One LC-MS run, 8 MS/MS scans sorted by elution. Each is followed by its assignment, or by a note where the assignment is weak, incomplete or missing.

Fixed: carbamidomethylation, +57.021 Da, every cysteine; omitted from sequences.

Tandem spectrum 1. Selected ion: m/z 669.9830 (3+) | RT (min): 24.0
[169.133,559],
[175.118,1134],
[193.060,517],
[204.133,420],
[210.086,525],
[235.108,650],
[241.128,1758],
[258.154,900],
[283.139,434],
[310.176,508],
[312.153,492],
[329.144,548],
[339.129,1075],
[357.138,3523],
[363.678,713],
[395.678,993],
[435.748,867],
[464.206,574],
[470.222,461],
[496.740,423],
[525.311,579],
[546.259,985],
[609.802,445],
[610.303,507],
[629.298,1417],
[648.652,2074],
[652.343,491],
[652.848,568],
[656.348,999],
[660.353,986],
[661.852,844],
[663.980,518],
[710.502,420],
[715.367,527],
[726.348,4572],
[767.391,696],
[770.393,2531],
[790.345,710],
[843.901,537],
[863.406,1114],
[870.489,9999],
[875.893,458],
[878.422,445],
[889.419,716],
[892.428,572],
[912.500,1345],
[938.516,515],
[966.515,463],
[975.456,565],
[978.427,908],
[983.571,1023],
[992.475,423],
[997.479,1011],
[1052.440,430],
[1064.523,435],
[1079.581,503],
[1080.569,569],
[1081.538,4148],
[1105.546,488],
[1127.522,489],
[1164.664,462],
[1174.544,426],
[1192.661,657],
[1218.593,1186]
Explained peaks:
| m/z | ion |
|---|---|
| 175.118 | y1+ |
| 241.128 | b2-NH3+ |
| 258.154 | b2+ |
| 312.153 | internal PVD |
| 363.678 | y8-CH4SO++ |
| 395.678 | y8++ |
| 464.206 | y9++ |
| 525.311 | b5+ |
| 546.259 | y6+ |
| 609.802 | b11++ |
| 610.303 | b11++ M+1 |
| 629.298 | y7-CH4SO+ |
| 648.652 | p-CH4SO+++ |
| 656.348 | b6+ |
| 663.980 | p-H2O+++ |
| 726.348 | y8-CH4SO+ |
| 770.393 | b7+ |
| 790.345 | y8+ |
| 843.901 | y17-CH4SO++ |
| 863.406 | y9-CH4SO+ |
| 875.893 | y17++ |
| 938.516 | a9+ |
| 966.515 | b9+ |
| 978.427 | y10-CH4SO+ |
| 1081.538 | b10+ |
| 1218.593 | b11+ |
Potential peptides:
1. TRPVAMNPVDHPM[Oxidation]GGGE[Methyl]GR (0.80)
Measured neutral mass: 2006.927 Da

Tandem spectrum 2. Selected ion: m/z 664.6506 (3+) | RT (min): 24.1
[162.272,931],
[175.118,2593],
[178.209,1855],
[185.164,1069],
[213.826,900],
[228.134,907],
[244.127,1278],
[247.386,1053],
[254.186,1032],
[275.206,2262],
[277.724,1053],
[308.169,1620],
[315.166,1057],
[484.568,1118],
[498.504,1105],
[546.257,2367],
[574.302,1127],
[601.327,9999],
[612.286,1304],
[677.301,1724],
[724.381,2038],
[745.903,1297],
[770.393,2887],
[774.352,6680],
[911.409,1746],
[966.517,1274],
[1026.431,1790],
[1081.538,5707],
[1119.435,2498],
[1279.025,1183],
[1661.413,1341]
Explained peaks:
| m/z | ion |
|---|---|
| 175.118 | y1+ |
| 546.257 | y6+ |
| 677.301 | y7+ |
| 770.393 | b7+ |
| 774.352 | y8+ |
| 911.409 | y9+ |
| 966.517 | b9+ |
| 1026.431 | y10+ |
| 1081.538 | b10+ |
Potential peptides:
1. TRPVAMNPVDHPMGGGE[Methyl]GR (0.35)
Measured neutral mass: 1990.930 Da

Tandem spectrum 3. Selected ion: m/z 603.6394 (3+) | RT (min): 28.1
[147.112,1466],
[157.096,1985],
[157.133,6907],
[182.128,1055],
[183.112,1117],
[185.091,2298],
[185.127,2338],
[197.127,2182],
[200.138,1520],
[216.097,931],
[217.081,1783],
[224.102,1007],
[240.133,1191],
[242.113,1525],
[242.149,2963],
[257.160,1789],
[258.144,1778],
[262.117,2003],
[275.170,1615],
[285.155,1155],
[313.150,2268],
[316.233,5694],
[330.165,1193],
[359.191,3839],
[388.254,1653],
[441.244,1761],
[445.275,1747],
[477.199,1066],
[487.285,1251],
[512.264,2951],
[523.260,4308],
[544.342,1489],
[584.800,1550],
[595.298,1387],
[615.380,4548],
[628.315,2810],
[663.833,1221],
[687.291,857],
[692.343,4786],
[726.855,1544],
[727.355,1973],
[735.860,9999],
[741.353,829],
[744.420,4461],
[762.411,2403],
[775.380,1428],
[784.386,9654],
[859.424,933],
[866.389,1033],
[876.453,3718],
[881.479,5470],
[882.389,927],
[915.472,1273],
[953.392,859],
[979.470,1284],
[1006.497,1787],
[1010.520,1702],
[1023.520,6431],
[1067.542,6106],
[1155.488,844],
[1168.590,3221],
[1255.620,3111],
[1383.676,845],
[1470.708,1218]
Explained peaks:
| m/z | ion |
|---|---|
| 157.096 | internal PS-CO |
| 185.091 | internal PS |
| 197.127 | internal VP |
| 216.097 | internal SGA |
| 224.102 | internal PSG-H2O |
| 242.113 | internal PSG |
| 242.149 | b3+ |
| 313.150 | internal PSGA |
| 316.233 | y2+ |
| 441.244 | y7++ |
| 445.275 | y3+ |
| 523.260 | y15+++ |
| 544.342 | y4+ |
| 584.800 | y10++ |
| 615.380 | y5+ |
| 628.315 | y11++ |
| 663.833 | y12++ |
| 692.343 | y13++ |
| 726.855 | y14-H2O++ |
| 727.355 | y14-H2O++ M+1 |
| 735.860 | y14++ |
| 744.420 | y6+ |
| 775.380 | y15-H2O++ |
| 784.386 | y15++ |
| 881.479 | y7+ |
| 1010.520 | y8+ |
| 1067.542 | y9+ |
| 1168.590 | y10+ |
| 1255.620 | y11+ |
| 1383.676 | y13+ |
| 1470.708 | y14+ |
Potential peptides:
1. AAVPSGASTGEHEAVELR[Dimethyl] (0.90)
Calculated mass: 1807.9064 Da
From protein: Enolase (eno, A5FN12)
Protein positions: 35-52
Organism: Flavobacterium johnsoniae
Measured neutral mass: 1807.896 Da

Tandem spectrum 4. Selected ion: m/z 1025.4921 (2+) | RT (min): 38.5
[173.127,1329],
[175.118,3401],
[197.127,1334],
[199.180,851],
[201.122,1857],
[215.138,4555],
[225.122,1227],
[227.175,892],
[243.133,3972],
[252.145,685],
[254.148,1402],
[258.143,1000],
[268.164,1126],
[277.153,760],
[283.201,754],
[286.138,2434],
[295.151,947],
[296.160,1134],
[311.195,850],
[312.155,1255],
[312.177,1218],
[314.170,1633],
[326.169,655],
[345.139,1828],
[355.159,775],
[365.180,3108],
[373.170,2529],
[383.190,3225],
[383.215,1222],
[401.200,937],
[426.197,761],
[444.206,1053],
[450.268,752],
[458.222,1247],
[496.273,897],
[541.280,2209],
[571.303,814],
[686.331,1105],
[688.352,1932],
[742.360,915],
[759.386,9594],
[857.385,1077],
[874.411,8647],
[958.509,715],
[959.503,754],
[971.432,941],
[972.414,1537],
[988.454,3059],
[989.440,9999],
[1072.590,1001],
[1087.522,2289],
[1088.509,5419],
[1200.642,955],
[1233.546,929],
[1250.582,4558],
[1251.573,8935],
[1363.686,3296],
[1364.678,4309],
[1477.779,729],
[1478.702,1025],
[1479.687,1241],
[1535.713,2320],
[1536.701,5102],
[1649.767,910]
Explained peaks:
| m/z | ion |
|---|---|
| 173.127 | internal SL-CO |
| 175.118 | y1+ |
| 201.122 | internal SL |
| 215.138 | a2+ |
| 225.122 | b2-H2O+ |
| 243.133 | b2+ |
| 258.143 | internal SLG |
| 277.153 | internal IY |
| 286.138 | internal LGD |
| 295.151 | y2-NH3+ |
| 296.160 | b3-H2O+ |
| 312.177 | y2+ |
| 314.170 | b3+ |
| 373.170 | internal SLGD |
| 383.190 | b4-H2O+ |
| 383.215 | y3+ |
| 401.200 | b4+ |
| 496.273 | b5-H2O+ |
| 541.280 | y5+ |
| 571.303 | b6+ |
| 686.331 | b7+ |
| 688.352 | y6+ |
| 742.360 | y7-NH3+ |
| 759.386 | y7+ |
| 857.385 | y8-NH3+ |
| 874.411 | y8+ |
| 971.432 | y9-H2O+ |
| 972.414 | y9-NH3+ |
| 989.440 | y9+ |
| 1088.509 | y10+ |
| 1233.546 | y11-H2O+ |
| 1251.573 | y11+ |
| 1479.687 | y13+ |
| 1536.701 | y14+ |
| 1649.767 | y15+ |
Potential peptides:
1. ELASLGDIYVN[Deamidated]DAFGTAHR (0.98)
Calculated mass: 2048.9803 Da
From protein: Phosphoglycerate kinase (pgk, A1E5U7)
Protein positions: 131-149
Organism: Flavobacterium johnsoniae
Measured neutral mass: 2048.970 Da

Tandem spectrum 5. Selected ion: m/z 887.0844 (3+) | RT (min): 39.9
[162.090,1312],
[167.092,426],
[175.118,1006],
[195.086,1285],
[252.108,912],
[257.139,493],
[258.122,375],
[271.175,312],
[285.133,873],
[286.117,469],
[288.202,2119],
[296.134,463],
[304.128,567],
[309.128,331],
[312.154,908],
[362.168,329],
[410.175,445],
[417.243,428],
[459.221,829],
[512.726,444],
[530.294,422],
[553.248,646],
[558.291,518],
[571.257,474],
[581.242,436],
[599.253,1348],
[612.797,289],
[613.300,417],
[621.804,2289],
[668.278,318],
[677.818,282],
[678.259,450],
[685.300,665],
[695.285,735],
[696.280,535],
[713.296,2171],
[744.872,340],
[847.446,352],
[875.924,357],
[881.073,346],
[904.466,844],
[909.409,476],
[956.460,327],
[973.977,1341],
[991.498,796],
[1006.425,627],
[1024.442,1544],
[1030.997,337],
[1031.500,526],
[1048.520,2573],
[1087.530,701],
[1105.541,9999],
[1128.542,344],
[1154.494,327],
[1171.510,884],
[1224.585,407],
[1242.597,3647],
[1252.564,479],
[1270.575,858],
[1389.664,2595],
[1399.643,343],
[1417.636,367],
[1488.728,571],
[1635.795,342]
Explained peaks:
| m/z | ion |
|---|---|
| 162.090 | a1+ |
| 167.092 | internal GH-CO |
| 175.118 | y1+ |
| 195.086 | internal GH |
| 252.108 | internal HN |
| 257.139 | internal FH-CO |
| 271.175 | y2-NH3+ |
| 285.133 | internal FH |
| 286.117 | b2-H2O+ |
| 288.202 | y2+ |
| 296.134 | internal TGH |
| 304.128 | b2+ |
| 309.128 | internal GHN |
| 312.154 | internal PVD |
| 362.168 | internal VDF |
| 410.175 | internal NTGH |
| 417.243 | y3+ |
| 459.221 | internal PVDF |
| 512.726 | b9++ |
| 558.291 | internal PVDFV |
| 571.257 | a5+ |
| 581.242 | b5-H2O+ |
| 599.253 | b5+ |
| 612.797 | y12-H2O++ |
| 613.300 | y12-H2O++ M+1 |
| 621.804 | y12++ |
| 685.300 | a6+ |
| 695.285 | b6-H2O+ |
| 713.296 | b6+ |
| 744.872 | y14++ |
| 847.446 | y7+ |
| 875.924 | y16++ |
| 881.073 | p-H2O+++ |
| 904.466 | y8+ |
| 909.409 | b8+ |
| 973.977 | y18++ |
| 991.498 | y9+ |
| 1006.425 | b9-H2O+ |
| 1024.442 | b9+ |
| 1030.997 | y19++ |
| 1031.500 | y10-NH3+ |
| 1048.520 | y10+ |
| 1087.530 | y11-H2O+ |
| 1105.541 | y11+ |
| 1171.510 | b10+ |
| 1224.585 | y12-H2O+ |
| 1242.597 | y12+ |
| 1252.564 | b11-H2O+ |
| 1270.575 | b11+ |
| 1389.664 | y13+ |
| 1399.643 | b12-H2O+ |
| 1417.636 | b12+ |
| 1488.728 | y14+ |
| 1635.795 | y15+ |
Potential peptides:
1. [Acetyl]-FNTGHNPVDFVFHGGSGSTLEEIR (0.80)
Measured neutral mass: 2658.231 Da

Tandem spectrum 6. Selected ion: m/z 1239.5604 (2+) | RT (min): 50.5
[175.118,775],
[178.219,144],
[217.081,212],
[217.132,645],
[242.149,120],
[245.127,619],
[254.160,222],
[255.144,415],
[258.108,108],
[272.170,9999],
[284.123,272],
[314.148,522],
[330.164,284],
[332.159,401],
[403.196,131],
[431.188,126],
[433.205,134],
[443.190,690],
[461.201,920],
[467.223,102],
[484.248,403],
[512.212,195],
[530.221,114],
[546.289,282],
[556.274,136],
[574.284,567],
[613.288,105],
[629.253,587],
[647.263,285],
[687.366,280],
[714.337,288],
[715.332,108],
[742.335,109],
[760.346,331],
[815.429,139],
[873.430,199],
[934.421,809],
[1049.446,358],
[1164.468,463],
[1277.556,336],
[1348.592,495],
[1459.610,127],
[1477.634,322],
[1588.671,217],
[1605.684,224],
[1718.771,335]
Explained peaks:
| m/z | ion |
|---|---|
| 175.118 | y1+ |
| 217.081 | internal SE |
| 217.132 | internal PF-CO |
| 242.149 | internal LQ |
| 245.127 | internal PF |
| 254.160 | y2-H2O+ |
| 255.144 | y2-NH3+ |
| 258.108 | internal QE |
| 272.170 | y2+ |
| 284.123 | b3+ |
| 314.148 | internal PFS-H2O |
| 330.164 | internal SEI |
| 332.159 | internal PFS |
| 403.196 | a4+ |
| 431.188 | b4+ |
| 461.201 | internal PFSE |
| 467.223 | y4-NH3+ |
| 484.248 | y4+ |
| 574.284 | internal PFSEI |
| 613.288 | y5+ |
| 629.253 | b6-H2O+ |
| 647.263 | b6+ |
| 687.366 | internal PFSEIL |
| 714.337 | y6+ |
| 742.335 | b7-H2O+ |
| 760.346 | b7+ |
| 873.430 | b8+ |
| 934.421 | y8+ |
| 1049.446 | y9+ |
| 1164.468 | y10+ |
| 1277.556 | y11+ |
| 1348.592 | y12+ |
| 1477.634 | y13+ |
| 1588.671 | y14-NH3+ |
| 1605.684 | y14+ |
| 1718.771 | y15+ |
Potential peptides:
1. DAPFSEILQEAIDN[Deamidated]GYTEPDPR (0.99)
Calculated mass: 2477.1234 Da
From protein: Aspartate kinase (Fjoh_1494, A5FJU6)
Protein positions: 634-655
Organism: Flavobacterium johnsoniae
Measured neutral mass: 2477.106 Da

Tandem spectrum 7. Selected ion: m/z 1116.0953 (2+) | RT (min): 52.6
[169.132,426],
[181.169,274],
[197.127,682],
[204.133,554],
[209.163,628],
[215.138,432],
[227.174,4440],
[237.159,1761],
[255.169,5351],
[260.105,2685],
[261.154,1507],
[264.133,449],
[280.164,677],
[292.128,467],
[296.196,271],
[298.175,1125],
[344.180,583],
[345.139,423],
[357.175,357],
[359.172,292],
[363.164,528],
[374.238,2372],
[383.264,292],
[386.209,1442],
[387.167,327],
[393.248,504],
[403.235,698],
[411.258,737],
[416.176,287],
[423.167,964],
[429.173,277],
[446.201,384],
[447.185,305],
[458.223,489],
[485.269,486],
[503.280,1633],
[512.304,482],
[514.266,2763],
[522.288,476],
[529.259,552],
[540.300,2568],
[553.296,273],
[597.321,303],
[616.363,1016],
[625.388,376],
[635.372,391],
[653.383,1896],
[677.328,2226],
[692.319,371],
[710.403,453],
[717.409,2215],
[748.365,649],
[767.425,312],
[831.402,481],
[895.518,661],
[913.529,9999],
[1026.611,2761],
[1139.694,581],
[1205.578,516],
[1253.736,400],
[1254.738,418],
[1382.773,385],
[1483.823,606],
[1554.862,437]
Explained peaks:
| m/z | ion |
|---|---|
| 169.132 | internal PV-CO |
| 197.127 | internal PV |
| 204.133 | y2+ |
| 215.138 | internal TL |
| 227.174 | a2+ |
| 237.159 | b2-H2O+ |
| 255.169 | b2+ |
| 260.105 | internal MQ |
| 261.154 | y3+ |
| 264.133 | internal QY-CO |
| 280.164 | internal PVT-H2O |
| 292.128 | internal QY |
| 298.175 | internal PVT |
| 344.180 | internal TLE |
| 345.139 | internal TEN |
| 357.175 | internal ENI |
| 359.172 | internal VMQ |
| 363.164 | internal QYA |
| 374.238 | y4+ |
| 386.209 | b3+ |
| 411.258 | internal IPVT |
| 416.176 | internal ATEN |
| 423.167 | internal MQY |
| 458.223 | internal TENI |
| 485.269 | y5-H2O+ |
| 503.280 | y5+ |
| 514.266 | b4+ |
| 540.300 | internal PVTLE |
| 616.363 | y6+ |
| 653.383 | internal PVTLEL |
| 677.328 | b5+ |
| 717.409 | y7+ |
| 748.365 | b6+ |
| 831.402 | b7-H2O+ |
| 895.518 | y9-H2O+ |
| 913.529 | y9+ |
| 1026.611 | y10+ |
| 1139.694 | y11+ |
| 1205.578 | b10+ |
| 1253.736 | y12+ |
| 1254.738 | y12+ M+1 |
| 1382.773 | y13+ |
| 1483.823 | y14+ |
| 1554.862 | y15+ |
Potential peptides:
1. [Acetyl]-LVMQYATENIIPVTLELGGK (0.90)
Calculated mass: 2230.1919 Da
From protein: Aldehyde dehydrogenase (Fjoh_2967, A5FFM7)
Protein positions: 242-261
Organism: Flavobacterium johnsoniae
Measured neutral mass: 2230.176 Da

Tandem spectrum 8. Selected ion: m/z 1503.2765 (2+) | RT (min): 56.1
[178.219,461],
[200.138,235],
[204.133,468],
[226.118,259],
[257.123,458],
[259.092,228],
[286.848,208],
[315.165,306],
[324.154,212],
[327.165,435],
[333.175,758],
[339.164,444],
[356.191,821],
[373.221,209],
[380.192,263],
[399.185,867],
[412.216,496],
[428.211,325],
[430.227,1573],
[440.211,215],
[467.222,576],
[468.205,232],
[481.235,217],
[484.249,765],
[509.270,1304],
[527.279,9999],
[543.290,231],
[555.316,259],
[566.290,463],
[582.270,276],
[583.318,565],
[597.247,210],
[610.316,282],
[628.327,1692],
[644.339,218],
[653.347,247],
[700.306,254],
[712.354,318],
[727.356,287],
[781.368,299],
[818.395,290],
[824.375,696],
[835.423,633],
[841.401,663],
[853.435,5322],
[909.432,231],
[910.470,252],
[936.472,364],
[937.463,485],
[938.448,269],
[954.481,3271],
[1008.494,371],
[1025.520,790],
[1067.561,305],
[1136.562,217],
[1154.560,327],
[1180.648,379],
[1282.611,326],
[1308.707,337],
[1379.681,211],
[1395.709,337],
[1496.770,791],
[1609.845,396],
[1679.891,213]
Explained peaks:
| m/z | ion |
|---|---|
| 200.138 | a2+ |
| 204.133 | y2+ |
| 226.118 | internal PQ |
| 257.123 | internal QQ |
| 259.092 | internal EE |
| 315.165 | y3-H2O+ |
| 324.154 | internal PPE |
| 327.165 | internal TPQ |
| 333.175 | y3+ |
| 339.164 | b3-NH3+ |
| 356.191 | b3+ |
| 412.216 | y4-H2O+ |
| 428.211 | internal TPQT |
| 430.227 | y4+ |
| 467.222 | b4-NH3+ |
| 484.249 | b4+ |
| 509.270 | y5-H2O+ |
| 527.279 | y5+ |
| 566.290 | b5-NH3+ |
| 583.318 | b5+ |
| 610.316 | y6-H2O+ |
| 628.327 | y6+ |
| 712.354 | b6+ |
| 824.375 | b7-NH3+ |
| 835.423 | y8-H2O+ |
| 841.401 | b7+ |
| 853.435 | y8+ |
| 936.472 | b8-H2O+ |
| 937.463 | b8-NH3+ |
| 954.481 | b8+ |
| 1008.494 | b9-NH3+ |
| 1025.520 | b9+ |
| 1067.561 | y10+ |
| 1154.560 | b10+ |
| 1180.648 | y11+ |
| 1282.611 | b11+ |
| 1308.707 | y12+ |
| 1395.709 | b12+ |
| 1496.770 | y14+ |
| 1609.845 | y15+ |
Potential peptides:
1. NLQQVEELAEQIIGMQLITPQTPPEGK via the M+1 peak (0.99)
Calculated mass: 3003.5587 Da
From protein: Succinate--CoA ligase [ADP-forming] subunit beta (sucC, A5FHX8)
Protein positions: 69-95
Organism: Flavobacterium johnsoniae
Measured neutral mass: 3004.538 Da (M+1 peak)

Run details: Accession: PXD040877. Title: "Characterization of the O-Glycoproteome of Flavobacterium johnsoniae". This one is from Flavobacterium johnsoniae UW101. Recorded for this sample: strain: UW101; material: soluble fraction; extract: SDS-PAGE gel bands, trypsin digest. The sample was digested using trypsin. The spectra were recorded on Orbitrap Fusion Lumos.